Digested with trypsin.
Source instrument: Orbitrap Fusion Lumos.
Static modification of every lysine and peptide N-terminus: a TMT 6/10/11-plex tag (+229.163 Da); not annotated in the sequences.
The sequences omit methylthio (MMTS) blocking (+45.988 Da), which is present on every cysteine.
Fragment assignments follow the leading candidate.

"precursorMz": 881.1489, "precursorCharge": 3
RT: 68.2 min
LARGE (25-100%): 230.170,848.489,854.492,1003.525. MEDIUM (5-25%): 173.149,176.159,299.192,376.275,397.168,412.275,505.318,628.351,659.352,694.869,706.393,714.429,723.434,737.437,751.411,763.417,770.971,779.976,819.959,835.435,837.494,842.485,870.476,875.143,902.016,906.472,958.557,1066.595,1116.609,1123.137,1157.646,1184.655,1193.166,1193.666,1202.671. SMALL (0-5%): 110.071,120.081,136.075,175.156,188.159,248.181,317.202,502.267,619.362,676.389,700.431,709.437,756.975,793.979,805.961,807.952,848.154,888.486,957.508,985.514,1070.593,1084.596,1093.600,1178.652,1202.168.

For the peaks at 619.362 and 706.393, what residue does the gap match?
The peaks are 87.031 apart, matching serine (S) with residue mass 87.032.

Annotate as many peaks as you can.
376.275 (y1), 505.318 (y2), 619.362 (y3), 706.393 (y4), 835.435 (y5), 906.472 (y6), 1003.525 (y7), 502.267 (y7(2+)), 1116.609 (y8), 737.437 (y9(2+)), 793.979 (y10(2+)), 837.494 (y11(2+)), 902.016 (y12(2+)), 958.557 (y13(2+)), 1066.595 (y15(2+)), 1123.137 (y16(2+)), 397.168 (b1), 763.417 (b9(2+)), 819.959 (b10(2+)), 985.514 (y7-H2O), 412.275 (b2-H3PO4), 628.351 (b4-H3PO4), 870.476 (b6-H3PO4), 957.508 (b7-H3PO4), 1070.593 (b8-H3PO4), 714.429 (b9-H3PO4(2+)), 770.971 (b10-H3PO4(2+)), 1084.596 (b16-H3PO4(2+)), 848.489 (precursor-H3PO4(3+)), 875.143 (precursor-H2O(3+)), 230.170 (tag ion)

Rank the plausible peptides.
S[+79.9663]LSELESLKLPAESNEK
Estimated probability: 0.95

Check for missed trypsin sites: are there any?
The peptide has 1, after K9.